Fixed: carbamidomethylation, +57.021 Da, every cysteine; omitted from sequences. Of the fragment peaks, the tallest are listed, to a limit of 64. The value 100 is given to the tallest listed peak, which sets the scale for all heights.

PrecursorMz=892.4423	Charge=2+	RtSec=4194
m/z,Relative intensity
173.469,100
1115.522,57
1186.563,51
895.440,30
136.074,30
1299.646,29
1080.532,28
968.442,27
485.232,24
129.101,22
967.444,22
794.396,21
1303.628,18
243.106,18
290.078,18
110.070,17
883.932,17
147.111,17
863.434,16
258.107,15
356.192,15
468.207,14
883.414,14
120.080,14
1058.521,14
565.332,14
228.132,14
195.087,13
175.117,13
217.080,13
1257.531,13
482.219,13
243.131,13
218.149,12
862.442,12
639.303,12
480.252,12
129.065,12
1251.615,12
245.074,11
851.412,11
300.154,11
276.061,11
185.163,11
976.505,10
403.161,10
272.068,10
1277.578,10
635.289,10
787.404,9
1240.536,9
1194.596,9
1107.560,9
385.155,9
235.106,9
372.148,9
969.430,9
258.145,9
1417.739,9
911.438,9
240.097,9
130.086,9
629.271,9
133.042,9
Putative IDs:
- INQELAGYTGGDASFLK (90%)
Elemental formula: C79H122N20O27
Calculated mass: 1782.8788 Da
Precursor mass error: -4.9 ppm
Intensity explained: 37%
Backbone bonds with an ion: 10 of 16
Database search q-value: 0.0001
Protein: POTRA domain-containing protein (H4Q32_021831, A0ABQ8MTJ5)
Protein positions: 275-291
Organism: Labeo rohita
Measured neutral mass: 1782.870 Da
Residues whose order the peaks leave open: I1-N2, G10-D12, A13-L16
Interpreted peaks:
ion	m/z
y1	147.111
y5	565.332
y8	794.396
y9	895.440
y10	1058.521
y11	1115.522
y12	1186.563
y13	1299.646
b2	228.132
b3	356.192
b4	485.232
y1-18	129.101
y1-17	130.086
b4-17	468.207
parent-17^2	883.932
internal NQE	372.148
immonium F	120.080
immonium Y	136.074

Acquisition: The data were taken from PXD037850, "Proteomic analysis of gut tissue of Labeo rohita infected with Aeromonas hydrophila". Source species: Labeo rohita. Proteomic comparison of intestine tissue of Labeo rohita (rohu) infected with Aeromonas hydrophila versus PBS-injected controls, sampled 48 hours after challenge. Label-free discovery proteomics on four pooled samples per group, with targeted SRM validation. Sample details: material: intestine tissue; treatment: vehicle (PBS injection); time: 48 hours post infection. enzyme=trypsin. Instrument used: Orbitrap Fusion. Fragmentation used: HCD.